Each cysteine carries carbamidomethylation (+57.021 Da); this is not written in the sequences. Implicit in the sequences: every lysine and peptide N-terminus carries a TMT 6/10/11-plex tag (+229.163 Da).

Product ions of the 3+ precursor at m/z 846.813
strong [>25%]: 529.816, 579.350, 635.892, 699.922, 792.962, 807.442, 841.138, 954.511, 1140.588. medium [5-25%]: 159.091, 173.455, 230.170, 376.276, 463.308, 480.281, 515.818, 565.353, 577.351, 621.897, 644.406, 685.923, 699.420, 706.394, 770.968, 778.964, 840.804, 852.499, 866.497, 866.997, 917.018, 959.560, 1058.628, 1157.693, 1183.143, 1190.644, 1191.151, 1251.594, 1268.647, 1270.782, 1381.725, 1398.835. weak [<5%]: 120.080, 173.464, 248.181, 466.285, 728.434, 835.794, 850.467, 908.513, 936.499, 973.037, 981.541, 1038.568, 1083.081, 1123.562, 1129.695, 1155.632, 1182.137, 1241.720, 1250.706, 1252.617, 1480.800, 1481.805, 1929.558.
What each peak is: [(120.080, "imm(F)"), (159.091, "imm(W)"), (230.170, "intact tag"), (376.276, "y1"), (463.308, "y2"), (480.281, "b4^2"), (529.816, "b5^2"), (577.351, "y3"), (579.350, "b6^2"), (635.892, "b7^2"), (699.922, "b8^2"), (706.394, "y4"), (792.962, "b9^2"), (807.442, "y5"), (840.804, "parent-H2O^3"), (841.138, "parent-NH3^3"), (866.497, "b10^2"), (866.997, "b10^2 M+1"), (908.513, "b11-NH3^2"), (917.018, "b11^2"), (936.499, "y6-H2O"), (954.511, "y6"), (959.560, "b4"), (981.541, "b12^2"), (1038.568, "b13^2"), (1058.628, "b5"), (1123.562, "y7-NH3"), (1129.695, "a6"), (1140.588, "y7"), (1157.693, "b6"), (1268.647, "y8"), (1270.782, "b7"), (1381.725, "y9"), (1398.835, "b8"), (1480.800, "y10"), (1481.805, "y10 M+1")]
Candidate: ENKEVVLQWFTENSK
ID confidence: very strong, 99%
Modifications: only the fixed ones
Molecular formula: C107[13C]12H187N24[15N]3O33
Monoisotopic mass: 2537.4098 Da
Explained intensity: 79%
Cleavages seen: 11 of 14
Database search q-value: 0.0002
From protein: Aminopeptidase N (ANPEP, P15144)
Precursor neutral mass: 2537.417 Da
Order taken from the database: E1-E4

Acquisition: The sample under study is from Homo sapiens. Conditions of this sample: material: sperm from semen; clinical group: normal. Digest: trypsin. Instrument = Orbitrap Fusion; fragmentation = HCD.